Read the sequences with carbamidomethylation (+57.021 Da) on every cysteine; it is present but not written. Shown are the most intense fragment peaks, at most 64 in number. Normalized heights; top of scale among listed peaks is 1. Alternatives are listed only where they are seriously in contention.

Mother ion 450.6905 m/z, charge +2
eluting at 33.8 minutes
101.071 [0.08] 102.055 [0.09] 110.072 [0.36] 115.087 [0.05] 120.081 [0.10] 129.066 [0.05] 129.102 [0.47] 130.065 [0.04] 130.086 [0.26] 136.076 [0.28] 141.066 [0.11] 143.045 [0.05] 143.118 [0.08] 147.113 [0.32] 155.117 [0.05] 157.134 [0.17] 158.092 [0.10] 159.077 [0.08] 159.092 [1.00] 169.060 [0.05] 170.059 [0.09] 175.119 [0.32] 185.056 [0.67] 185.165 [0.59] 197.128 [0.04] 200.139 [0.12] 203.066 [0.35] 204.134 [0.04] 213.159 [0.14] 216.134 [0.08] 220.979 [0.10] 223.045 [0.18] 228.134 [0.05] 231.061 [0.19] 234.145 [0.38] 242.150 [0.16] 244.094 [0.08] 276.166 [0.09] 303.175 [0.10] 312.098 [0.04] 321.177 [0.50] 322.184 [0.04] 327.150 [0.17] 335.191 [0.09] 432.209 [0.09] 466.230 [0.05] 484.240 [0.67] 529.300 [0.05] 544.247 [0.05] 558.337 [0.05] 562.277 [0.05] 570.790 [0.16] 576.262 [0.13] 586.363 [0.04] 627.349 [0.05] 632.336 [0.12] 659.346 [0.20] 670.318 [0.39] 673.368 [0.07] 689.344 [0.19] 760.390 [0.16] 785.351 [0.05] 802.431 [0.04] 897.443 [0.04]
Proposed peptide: DDWYSSK, 0.99
Modifications: none | Formula: C40H53N9O15 | Monoisotopic mass: 899.3661 Da | Mass error: +0.4 ppm | Matched intensity: 47% | Bonds covered: 6 of 6 | Precursor neutral mass: 899.366 Da | Order taken from the database: none
Assignments:
m/z 129.10: y1-H2O
m/z 130.09: y1-NH3
m/z 136.08: imm Y
m/z 147.11: y1
m/z 159.09: imm W
m/z 203.07: a2
m/z 216.13: y2-H2O
m/z 231.06: b2
m/z 234.15: y2
m/z 321.18: y3
m/z 327.15: y5-NH3(2+)
m/z 466.23: y4-H2O
m/z 484.24: y4
m/z 670.32: y5
m/z 785.35: y6

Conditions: Digestion of the proteins employed trypsin. Tandem mass spectra were obtained on Q Exactive HF by means of HCD fragmentation.